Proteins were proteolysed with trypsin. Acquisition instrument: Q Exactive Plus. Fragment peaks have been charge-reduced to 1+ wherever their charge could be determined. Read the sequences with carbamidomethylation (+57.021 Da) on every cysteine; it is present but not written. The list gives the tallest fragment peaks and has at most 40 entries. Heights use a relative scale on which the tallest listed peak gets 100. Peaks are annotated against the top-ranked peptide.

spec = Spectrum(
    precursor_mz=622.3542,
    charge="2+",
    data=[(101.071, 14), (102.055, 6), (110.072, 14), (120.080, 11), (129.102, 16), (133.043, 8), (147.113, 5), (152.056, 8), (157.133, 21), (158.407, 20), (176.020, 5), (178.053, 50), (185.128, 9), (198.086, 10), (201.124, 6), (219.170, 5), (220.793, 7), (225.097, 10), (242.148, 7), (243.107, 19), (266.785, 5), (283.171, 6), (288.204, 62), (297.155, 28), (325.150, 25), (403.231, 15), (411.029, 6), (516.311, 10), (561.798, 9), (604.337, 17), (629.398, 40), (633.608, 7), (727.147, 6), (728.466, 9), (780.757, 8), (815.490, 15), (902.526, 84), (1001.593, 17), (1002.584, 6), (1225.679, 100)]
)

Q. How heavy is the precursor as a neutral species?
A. With 1.00728 as the proton mass, (m/z − 1.00728) × 2 = 1242.694 Da.

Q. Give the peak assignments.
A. y2 288.204; y3 403.231; y4 516.311; y5 629.398; y6 728.466; y7 815.490; y8 902.526; y9 1001.593; b2 243.107; b2-H2O 225.097; b3-NH3 325.150; a1 101.071

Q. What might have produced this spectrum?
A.
  QNVSSVIIDLR (99%)

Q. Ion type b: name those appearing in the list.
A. b2.

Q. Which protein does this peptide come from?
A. Tail-specific protease (prc, P23865), residues 383 to 393.

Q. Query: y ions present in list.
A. y2, y3, y4, y5, y6, y7, y8 and y9.

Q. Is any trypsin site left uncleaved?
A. None.